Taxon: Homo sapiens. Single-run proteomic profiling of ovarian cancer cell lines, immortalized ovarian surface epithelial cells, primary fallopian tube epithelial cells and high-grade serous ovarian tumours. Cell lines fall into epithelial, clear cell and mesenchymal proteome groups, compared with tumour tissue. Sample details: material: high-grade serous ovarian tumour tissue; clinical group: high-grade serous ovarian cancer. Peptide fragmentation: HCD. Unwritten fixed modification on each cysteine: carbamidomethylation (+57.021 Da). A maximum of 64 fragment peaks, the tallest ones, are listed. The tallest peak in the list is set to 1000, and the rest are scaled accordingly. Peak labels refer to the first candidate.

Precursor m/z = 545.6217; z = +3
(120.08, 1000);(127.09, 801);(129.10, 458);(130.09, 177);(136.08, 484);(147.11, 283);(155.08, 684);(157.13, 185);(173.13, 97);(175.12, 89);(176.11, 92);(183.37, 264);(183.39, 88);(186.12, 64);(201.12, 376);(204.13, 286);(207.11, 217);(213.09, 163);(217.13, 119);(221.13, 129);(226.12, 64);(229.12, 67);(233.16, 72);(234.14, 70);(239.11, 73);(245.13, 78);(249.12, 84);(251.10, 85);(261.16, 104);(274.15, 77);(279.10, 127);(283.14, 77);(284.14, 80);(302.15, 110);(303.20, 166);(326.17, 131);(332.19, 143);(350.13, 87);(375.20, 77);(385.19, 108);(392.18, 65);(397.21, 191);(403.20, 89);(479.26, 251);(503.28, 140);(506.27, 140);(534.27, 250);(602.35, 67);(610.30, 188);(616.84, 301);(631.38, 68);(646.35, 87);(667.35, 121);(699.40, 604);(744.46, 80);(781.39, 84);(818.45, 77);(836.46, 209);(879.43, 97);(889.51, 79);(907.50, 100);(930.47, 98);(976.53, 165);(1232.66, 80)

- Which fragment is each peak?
  147.11 y1 +K, 204.13 y2 +G, 303.20 y3 +V, 503.28 y5 +AE, 602.35 y6 +V, 699.40 y7 +P, 836.46 y8 +H, 907.50 y9 +A, 1232.66 y12 +PDL, 616.84 y12^2, 667.35 y13^2 +T, 155.08 b2 +GP, 302.15 b3 +F, 403.20 b4 +T, 129.10 y1-18, 130.09 y1-17, 186.12 y2-18, 818.45 y8-18, 284.14 b3-18, 385.19 b4-18, 781.39 b8-18, 127.09 a2, 274.15 a3, 375.20 a4, 201.12 int(DL-28), 213.09 int(PD), 217.13 int(PF-28), 221.13 int(FT-28), 229.12 int(DL), 245.13 int(PF), 249.12 int(FT), 326.17 int(PDL), 397.21 int(PDLA), 534.27 int(PDLAH), 120.08 imm. F

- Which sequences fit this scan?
  GPFTPDLAHPVAEVGK, probability 0.99

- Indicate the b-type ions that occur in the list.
  b2, b3 and b4.

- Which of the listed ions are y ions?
  y1, y2, y3, y5, y6, y7, y8, y9, y12 and y13.

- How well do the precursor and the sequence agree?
  m/z calculated: 545.6227. Resulting error: -1.9 ppm.

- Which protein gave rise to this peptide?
  Aconitate hydratase, mitochondrial (ACO2, Q99798), residues 351 to 366.